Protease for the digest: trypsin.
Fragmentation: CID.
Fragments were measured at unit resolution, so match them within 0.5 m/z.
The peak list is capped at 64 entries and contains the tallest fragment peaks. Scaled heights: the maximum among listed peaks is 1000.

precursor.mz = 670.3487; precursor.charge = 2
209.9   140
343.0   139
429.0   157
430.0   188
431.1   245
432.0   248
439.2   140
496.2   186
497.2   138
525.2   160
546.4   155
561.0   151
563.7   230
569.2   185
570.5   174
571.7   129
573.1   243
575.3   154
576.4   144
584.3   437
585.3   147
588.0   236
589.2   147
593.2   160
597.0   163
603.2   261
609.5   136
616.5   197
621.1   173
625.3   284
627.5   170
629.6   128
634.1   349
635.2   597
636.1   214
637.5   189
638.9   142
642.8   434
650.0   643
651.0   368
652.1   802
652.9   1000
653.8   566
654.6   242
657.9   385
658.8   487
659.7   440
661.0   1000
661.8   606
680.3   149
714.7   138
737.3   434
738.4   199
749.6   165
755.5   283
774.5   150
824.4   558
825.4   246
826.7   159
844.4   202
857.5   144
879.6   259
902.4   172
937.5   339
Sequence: AMSLLSGALGYEK (confidence 99%)
Error: -1.9 ppm
Bond coverage: 8 of 12
Precursor neutral mass: 1338.683 Da
Fragment annotation: prec-18^2 (661.0), y12^2 (635.2), y8 (824.4), y7 (737.3), y9 (937.5), b6 (603.2), y8 13C (825.4), b9 (844.4), y7 13C (738.4), y4 (496.2), y6 (680.3), y3 (439.2), y5 (609.5)